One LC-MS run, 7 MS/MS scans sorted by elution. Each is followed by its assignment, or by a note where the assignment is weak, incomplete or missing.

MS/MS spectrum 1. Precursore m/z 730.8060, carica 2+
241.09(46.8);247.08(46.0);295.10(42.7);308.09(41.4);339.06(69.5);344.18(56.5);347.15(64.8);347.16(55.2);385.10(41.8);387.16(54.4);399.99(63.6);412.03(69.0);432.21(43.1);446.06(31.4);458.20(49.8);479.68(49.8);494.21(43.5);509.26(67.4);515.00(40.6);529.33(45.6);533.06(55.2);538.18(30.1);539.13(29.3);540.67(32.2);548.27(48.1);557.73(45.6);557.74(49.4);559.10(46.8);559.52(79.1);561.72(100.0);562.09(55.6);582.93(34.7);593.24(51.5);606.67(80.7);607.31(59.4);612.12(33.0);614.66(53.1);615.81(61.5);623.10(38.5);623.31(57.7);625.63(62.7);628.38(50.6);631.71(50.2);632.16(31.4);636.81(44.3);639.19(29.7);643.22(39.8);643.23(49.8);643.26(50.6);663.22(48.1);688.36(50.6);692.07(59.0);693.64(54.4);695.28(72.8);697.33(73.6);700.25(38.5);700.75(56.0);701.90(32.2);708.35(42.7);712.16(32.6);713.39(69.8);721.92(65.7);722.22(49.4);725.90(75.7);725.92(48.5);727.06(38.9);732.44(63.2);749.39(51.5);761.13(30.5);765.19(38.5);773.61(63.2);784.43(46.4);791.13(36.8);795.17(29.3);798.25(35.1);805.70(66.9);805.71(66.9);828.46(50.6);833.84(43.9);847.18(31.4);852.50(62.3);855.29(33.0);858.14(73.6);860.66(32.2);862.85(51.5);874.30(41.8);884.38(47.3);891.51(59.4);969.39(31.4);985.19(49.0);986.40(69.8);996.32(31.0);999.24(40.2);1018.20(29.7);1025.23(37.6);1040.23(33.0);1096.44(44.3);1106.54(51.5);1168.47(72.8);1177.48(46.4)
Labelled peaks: -
Best candidate: unidentified

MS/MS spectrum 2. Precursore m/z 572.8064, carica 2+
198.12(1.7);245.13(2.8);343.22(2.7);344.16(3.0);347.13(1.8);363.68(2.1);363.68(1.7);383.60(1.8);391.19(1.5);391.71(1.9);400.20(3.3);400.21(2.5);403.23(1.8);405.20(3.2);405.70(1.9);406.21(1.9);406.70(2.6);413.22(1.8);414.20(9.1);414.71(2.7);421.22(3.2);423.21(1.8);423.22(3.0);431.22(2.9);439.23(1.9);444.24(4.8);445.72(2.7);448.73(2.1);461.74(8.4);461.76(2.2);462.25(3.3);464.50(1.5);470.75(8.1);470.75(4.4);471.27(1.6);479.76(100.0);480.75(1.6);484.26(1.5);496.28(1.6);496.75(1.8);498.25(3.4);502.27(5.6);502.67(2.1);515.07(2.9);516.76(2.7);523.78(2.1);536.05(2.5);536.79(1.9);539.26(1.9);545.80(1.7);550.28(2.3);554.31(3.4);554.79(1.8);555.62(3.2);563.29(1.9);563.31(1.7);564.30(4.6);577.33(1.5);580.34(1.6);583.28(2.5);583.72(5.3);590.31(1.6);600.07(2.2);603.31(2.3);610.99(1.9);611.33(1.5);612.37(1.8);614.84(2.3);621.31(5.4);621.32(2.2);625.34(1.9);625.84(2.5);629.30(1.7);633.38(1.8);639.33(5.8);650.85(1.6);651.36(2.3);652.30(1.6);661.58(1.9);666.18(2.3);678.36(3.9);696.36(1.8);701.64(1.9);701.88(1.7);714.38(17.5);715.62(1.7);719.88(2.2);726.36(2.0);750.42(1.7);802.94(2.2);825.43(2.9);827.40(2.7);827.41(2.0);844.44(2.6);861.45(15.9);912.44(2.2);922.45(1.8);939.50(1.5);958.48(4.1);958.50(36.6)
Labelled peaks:
mz,ion
714.38,y6
861.45,y7
958.50,y8
479.76,y8^2
825.43,b7
413.22,b7^2
439.23,y4-H2O
470.75,y8-H2O^2
498.25,b9-H2O^2
245.13,int PF
502.27,int PFEK
639.33,int PFEKH
726.36,int PFEKHS
Best candidate: SVPFEKHSTL (confidence 0.90)
Elemental formula: C52H81N13O16

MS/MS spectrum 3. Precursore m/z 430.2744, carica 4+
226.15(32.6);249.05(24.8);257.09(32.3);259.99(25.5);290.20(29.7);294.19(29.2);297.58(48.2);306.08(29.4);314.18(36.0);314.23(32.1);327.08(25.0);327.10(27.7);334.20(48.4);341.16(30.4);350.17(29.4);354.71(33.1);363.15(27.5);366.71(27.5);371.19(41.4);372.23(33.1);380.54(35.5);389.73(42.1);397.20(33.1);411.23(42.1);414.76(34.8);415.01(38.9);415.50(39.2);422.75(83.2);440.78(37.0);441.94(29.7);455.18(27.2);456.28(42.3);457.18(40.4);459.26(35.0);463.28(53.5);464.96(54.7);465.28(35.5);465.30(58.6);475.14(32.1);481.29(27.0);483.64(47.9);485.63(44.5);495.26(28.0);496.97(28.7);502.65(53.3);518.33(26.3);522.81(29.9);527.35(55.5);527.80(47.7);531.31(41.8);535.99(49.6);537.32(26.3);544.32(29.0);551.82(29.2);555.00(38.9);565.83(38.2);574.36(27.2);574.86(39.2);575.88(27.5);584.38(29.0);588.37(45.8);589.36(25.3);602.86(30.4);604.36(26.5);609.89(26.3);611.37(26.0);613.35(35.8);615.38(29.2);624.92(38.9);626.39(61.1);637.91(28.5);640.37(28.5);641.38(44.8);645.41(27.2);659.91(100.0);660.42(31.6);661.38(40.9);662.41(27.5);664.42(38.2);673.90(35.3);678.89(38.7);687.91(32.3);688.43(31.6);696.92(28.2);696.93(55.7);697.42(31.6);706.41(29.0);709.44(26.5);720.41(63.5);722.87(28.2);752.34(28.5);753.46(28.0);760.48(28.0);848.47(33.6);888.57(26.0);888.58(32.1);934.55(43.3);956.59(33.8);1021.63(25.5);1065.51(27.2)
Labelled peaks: -
Best candidate: none found

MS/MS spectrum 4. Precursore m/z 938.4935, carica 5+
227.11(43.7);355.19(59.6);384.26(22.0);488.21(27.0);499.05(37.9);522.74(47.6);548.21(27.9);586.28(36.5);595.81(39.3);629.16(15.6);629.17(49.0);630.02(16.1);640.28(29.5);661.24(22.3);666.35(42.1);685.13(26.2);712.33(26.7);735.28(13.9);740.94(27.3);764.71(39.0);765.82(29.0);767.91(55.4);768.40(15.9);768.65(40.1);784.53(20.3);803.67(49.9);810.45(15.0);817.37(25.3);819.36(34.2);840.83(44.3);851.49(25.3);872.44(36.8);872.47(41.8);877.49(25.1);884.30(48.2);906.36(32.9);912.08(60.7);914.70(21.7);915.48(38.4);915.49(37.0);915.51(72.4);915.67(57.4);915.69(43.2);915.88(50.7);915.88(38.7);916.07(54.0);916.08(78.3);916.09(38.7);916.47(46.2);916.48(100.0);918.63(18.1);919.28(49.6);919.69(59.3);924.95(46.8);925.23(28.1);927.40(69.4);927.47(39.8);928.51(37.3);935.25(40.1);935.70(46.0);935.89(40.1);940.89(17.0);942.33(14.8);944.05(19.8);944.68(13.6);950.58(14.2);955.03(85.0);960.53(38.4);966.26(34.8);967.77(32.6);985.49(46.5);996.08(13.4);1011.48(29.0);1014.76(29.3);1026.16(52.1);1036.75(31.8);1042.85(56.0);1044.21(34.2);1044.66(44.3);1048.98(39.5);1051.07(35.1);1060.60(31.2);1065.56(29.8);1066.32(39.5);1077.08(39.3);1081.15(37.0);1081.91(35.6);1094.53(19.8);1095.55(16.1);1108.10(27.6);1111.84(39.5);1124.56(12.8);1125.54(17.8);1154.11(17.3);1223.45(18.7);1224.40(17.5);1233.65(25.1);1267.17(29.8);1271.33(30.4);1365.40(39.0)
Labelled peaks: -
Best candidate: unknown

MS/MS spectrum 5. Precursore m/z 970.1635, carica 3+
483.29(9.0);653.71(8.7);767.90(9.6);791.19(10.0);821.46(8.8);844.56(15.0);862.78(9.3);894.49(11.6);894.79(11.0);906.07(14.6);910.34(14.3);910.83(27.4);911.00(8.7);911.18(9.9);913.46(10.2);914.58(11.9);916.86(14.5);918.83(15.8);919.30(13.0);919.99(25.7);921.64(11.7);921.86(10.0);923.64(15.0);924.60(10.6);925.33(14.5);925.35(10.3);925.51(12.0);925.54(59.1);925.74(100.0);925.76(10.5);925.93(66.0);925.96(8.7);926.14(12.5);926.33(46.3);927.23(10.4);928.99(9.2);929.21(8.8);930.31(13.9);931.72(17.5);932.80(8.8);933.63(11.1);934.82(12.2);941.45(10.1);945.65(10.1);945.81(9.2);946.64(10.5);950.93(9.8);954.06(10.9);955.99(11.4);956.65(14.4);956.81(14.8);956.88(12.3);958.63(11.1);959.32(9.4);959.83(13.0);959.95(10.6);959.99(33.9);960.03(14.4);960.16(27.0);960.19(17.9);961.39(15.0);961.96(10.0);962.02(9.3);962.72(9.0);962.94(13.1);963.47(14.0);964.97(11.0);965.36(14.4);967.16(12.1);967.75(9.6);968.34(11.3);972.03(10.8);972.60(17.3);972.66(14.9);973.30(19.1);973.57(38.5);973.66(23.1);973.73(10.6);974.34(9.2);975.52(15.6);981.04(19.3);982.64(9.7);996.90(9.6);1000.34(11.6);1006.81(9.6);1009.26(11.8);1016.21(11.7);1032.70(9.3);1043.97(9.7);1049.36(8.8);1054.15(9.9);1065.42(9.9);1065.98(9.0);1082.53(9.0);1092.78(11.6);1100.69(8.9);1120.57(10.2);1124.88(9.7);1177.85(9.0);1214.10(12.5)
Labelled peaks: -
Best candidate: not identified

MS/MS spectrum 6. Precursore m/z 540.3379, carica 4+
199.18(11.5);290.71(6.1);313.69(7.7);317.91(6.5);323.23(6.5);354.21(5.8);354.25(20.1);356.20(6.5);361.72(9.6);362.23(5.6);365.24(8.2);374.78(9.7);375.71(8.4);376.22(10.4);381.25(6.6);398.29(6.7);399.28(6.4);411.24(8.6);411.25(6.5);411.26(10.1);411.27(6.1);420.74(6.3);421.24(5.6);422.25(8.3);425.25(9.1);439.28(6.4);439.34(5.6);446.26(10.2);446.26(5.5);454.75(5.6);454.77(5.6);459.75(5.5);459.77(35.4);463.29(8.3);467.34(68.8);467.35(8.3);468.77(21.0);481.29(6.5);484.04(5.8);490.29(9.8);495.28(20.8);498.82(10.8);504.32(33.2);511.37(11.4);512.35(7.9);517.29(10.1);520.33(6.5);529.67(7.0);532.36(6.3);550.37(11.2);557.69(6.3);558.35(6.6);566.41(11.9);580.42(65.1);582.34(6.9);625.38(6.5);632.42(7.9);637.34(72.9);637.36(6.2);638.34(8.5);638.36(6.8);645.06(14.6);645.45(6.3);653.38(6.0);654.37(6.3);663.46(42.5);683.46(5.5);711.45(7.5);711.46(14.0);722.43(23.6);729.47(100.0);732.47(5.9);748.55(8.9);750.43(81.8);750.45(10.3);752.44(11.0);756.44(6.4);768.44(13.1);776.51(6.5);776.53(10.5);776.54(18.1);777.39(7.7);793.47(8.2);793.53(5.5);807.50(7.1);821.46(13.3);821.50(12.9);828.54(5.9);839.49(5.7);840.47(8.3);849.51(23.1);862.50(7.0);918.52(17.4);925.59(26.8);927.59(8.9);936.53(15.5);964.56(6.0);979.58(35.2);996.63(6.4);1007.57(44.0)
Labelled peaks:
mz,ion
504.32,y4
632.42,y5
729.47,y6
365.24,y6^2
828.54,y7
925.59,y8
463.29,y8^2
996.63,y9
498.82,y9^2
199.18,a2
Best candidate: LIPAPRGTGIVSAPVPKKLLM (confidence 0.90)
Elemental formula: C100H176N26O24S

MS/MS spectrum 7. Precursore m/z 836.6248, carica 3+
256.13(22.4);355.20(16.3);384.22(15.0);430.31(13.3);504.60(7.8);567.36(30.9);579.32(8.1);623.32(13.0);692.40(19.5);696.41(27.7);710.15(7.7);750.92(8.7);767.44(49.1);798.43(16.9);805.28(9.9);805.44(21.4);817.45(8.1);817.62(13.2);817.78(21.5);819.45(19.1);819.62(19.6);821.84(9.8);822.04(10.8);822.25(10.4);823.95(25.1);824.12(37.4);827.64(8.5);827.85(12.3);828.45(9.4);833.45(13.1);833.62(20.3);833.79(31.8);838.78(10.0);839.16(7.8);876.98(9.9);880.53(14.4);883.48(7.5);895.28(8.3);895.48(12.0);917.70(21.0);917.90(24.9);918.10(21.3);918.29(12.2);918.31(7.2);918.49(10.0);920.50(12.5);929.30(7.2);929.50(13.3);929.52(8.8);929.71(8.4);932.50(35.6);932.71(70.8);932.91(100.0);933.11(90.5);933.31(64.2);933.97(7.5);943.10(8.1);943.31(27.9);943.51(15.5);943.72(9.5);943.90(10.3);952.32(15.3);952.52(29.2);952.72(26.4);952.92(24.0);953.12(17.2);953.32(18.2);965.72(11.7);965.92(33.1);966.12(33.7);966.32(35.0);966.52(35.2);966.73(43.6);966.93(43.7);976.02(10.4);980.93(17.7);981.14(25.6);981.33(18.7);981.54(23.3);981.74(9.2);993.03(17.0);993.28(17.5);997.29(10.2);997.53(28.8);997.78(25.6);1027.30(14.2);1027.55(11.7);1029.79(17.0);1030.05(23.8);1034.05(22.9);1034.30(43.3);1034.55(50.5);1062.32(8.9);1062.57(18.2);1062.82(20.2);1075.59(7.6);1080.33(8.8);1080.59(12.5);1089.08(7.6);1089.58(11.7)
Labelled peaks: -
Best candidate: not identified

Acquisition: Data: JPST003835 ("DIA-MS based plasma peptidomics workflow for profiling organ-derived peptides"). In terms of species, the sample is from Mus musculus. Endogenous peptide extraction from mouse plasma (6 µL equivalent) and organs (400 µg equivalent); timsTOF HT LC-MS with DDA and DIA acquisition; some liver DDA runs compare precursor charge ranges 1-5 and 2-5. Conditions of this sample: material: liver; extract: endogenous peptide extract. Enzyme: none (no digestion step). MS instrument: timsTOF HT.